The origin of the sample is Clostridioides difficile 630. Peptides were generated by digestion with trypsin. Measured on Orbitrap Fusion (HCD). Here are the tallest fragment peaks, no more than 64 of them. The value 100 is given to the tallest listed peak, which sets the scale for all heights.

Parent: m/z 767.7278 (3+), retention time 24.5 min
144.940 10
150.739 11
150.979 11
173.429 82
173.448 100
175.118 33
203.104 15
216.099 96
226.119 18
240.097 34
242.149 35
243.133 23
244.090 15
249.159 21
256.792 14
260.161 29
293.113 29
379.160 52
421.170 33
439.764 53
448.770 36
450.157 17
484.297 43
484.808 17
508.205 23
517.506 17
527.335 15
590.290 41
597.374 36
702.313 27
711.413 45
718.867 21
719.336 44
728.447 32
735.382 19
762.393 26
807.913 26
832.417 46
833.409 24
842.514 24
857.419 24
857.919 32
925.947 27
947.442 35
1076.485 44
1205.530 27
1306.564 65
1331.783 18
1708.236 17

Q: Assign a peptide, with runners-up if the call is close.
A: LRDVINKGVTEEDLENATER (0.99)

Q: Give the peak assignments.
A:
175.118,y1
590.290,y5
719.336,y6
832.417,y7
947.442,y8
1076.485,y9
1205.530,y10
1306.564,y11
484.297,b4
597.374,b5
711.413,b6
448.770,b8++
735.382,b13++
702.313,y6-NH3
439.764,b8-H2O++

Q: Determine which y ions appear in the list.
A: y1, y5, y6, y7, y8, y9, y10 and y11.

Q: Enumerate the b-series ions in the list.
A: b4, b5, b6, b8 and b13.

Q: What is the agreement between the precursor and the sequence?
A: A theoretical m/z of 767.7275 puts the error at +0.3 ppm.